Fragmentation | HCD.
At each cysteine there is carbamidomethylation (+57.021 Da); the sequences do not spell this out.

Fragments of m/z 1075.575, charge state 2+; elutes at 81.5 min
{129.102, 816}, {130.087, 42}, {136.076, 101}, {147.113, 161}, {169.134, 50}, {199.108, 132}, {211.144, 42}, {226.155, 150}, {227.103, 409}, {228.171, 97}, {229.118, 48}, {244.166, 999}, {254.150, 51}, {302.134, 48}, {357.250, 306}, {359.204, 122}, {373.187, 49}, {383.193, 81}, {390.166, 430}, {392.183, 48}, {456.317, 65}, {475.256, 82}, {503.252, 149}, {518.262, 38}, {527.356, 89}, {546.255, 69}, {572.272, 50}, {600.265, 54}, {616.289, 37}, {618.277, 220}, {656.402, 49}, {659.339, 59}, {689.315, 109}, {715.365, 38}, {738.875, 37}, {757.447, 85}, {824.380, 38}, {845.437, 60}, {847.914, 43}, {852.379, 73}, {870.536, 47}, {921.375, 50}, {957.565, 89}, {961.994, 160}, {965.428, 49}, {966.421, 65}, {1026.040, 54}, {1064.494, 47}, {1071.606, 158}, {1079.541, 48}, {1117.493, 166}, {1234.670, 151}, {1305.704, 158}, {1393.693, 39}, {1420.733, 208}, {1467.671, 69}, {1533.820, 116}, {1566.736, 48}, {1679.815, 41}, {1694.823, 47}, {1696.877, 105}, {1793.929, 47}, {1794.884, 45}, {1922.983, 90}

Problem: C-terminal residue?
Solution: Lysine, i.e. K.

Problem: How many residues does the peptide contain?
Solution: It has 19 residues.

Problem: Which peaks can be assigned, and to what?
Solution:
- y1, 147.113
- y2, 244.166
- y3, 357.250
- y4, 456.317
- y5, 527.356
- y6, 656.402
- y7, 757.447
- y8, 870.536
- y9, 957.565
- y10, 1071.606
- y11, 1234.670
- y12, 1305.704
- y13, 1420.733
- y14, 1533.820
- y15, 1696.877
- y17, 1922.983
- y17(2+), 961.994
- y18(2+), 1026.040
- b2, 228.171
- b7, 845.437
- b9, 1079.541
- b12, 1393.693
- b15, 1694.823
- b15(2+), 847.914
- y1-18, 129.102
- y1-17, 130.087
- y2-18, 226.155
- b2-17, 211.144
- b13-18(2+), 738.875
- PE-28 internal, 199.108
- PE internal, 227.103
- LD internal, 229.118
- TEA internal, 302.134
- PEY internal, 390.166
- YLD internal, 392.183
- PEYL internal, 503.252
- KPEY internal, 518.262
- PEYLD internal, 618.277
- PEYLDA internal, 689.315
- Y immonium, 136.076

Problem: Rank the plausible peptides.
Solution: VKPEYLDAYNSLTEAVLPK
ID confidence: confident, 99%

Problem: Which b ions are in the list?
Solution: b2, b7, b9, b12 and b15.

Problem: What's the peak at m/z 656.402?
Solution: The signal at m/z 656.402 is annotated y6: the last 6 residues (EAVLPK), charge 1+.